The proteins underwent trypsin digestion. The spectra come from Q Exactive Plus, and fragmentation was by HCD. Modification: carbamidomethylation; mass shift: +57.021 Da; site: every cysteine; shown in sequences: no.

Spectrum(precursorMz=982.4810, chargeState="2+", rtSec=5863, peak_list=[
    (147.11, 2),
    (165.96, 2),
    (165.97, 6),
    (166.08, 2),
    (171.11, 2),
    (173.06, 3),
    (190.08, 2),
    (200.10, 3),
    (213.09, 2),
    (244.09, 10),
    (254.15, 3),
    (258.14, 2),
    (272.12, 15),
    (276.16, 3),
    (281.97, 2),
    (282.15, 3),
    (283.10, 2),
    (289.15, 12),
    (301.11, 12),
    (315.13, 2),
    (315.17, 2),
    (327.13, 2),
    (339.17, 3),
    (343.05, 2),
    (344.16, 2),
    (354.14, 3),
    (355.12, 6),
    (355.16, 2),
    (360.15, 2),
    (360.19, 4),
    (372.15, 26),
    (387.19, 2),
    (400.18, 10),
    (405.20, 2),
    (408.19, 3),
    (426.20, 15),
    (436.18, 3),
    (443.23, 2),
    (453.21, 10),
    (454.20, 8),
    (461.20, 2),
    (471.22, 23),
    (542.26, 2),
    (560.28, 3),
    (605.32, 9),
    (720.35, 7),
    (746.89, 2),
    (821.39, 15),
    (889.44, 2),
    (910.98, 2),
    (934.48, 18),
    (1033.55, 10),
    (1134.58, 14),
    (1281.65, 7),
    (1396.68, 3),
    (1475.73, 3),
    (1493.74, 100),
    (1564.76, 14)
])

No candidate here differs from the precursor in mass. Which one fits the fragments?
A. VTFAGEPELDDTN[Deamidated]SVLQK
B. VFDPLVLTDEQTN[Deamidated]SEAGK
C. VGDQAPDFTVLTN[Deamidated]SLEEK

Answer C: VGDQAPDFTVLTN[Deamidated]SLEEK. Matched b and y ion counts: 1 for A, 1 for B and 16 for C.

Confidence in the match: confident, 99%
Fragment ions: 147.11 = y1+, 276.16 = y2+, 405.20 = y3+, 605.32 = y5+, 720.35 = y6+, 821.39 = y7+, 934.48 = y8+, 1033.55 = y9+, 1134.58 = y10+, 1281.65 = y11+, 1396.68 = y12+, 1493.74 = y13+, 1564.76 = y14+, 272.12 = b3+, 400.18 = b4+, 471.22 = b5+, 258.14 = y2-H2O+, 387.19 = y3-H2O+, 1475.73 = y13-H2O+, 453.21 = b5-H2O+, 454.20 = b5-NH3+, 173.06 = internal GD, 200.10 = internal QA, 213.09 = internal PD, 244.09 = internal DQ, 301.11 = internal GDQ, 315.13 = internal DQA, 372.15 = internal GDQA, 461.20 = internal PDFT